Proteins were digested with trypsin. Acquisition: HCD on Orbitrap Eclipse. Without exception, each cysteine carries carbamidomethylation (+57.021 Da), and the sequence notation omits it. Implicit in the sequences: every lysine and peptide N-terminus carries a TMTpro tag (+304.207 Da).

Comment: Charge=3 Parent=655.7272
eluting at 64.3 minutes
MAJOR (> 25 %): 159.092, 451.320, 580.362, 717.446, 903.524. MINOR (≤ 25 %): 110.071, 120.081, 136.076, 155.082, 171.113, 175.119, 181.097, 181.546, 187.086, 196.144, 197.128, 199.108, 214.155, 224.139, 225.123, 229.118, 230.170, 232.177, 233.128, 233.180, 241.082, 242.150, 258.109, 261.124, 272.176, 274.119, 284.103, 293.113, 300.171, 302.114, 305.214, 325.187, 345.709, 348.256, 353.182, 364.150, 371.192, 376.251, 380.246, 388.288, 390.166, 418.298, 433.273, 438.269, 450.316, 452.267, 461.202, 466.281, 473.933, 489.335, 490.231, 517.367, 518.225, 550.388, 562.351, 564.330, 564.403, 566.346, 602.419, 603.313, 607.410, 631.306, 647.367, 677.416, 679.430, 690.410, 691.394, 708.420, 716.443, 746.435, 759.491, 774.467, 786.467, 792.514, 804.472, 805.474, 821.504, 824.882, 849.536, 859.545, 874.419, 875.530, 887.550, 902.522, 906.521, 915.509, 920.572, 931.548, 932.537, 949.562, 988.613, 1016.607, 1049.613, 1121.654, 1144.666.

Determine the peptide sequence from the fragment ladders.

Since the precursor at m/z 655.7272 has charge 3+, its neutral mass is 1964.160 Da.

Beginning at water plus a proton (19.018), read the y ions from the C-terminus:
y1 451.320: +432.302 = K(+304.21)
y2 580.362: +129.042 = E
y3 708.420: +128.058 = Q
y4 821.504: +113.084 = L/I
y5 949.562: +128.058 = Q
From the final y ion to the full peptide (MH+): 1015.61 = a stretch of undetermined residues

The b ions, taken from the N-terminus, build up from a proton (1.007):
b1 376.251: +375.244 = A with the terminal +304.21
b2 489.335: +113.084 = L/I
b3 602.419: +113.084 = L/I
b4 717.446: +115.027 = D
b5 903.524: +186.078 = W
b6 1016.607: +113.083 = L/I
b7 1144.666: +128.059 = Q

The match is the peptide ALIDWIQLQEK. Its calculated mass is 1964.159 Da. The masses do not tell L from I, so that choice is not read from the ladders.

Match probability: 0.99
Annotated peaks:
  451.320 y1+
  580.362 y2+
  708.420 y3+
  821.504 y4+
  949.562 y5+
  376.251 b1+
  489.335 b2+
  602.419 b3+
  717.446 b4+
  903.524 b5+
  1016.607 b6+
  1144.666 b7+
  562.351 y2-H2O+
  690.410 y3-H2O+
  691.394 y3-NH3+
  345.709 y3-H2O++
  804.472 y4-NH3+
  931.548 y5-H2O+
  932.537 y5-NH3+
  466.281 y5-H2O++
  348.256 a1+
  875.530 a5+
  988.613 a6+
  214.155 internal IQ-CO
  229.118 internal ID
  242.150 internal IQ
  258.109 internal QE
  272.176 internal WI-CO
  274.119 internal DW-CO
  300.171 internal WI
  302.114 internal DW
  353.182 internal LQE-H2O
  371.192 internal LQE
  159.092 W immonium
  305.214 whole tag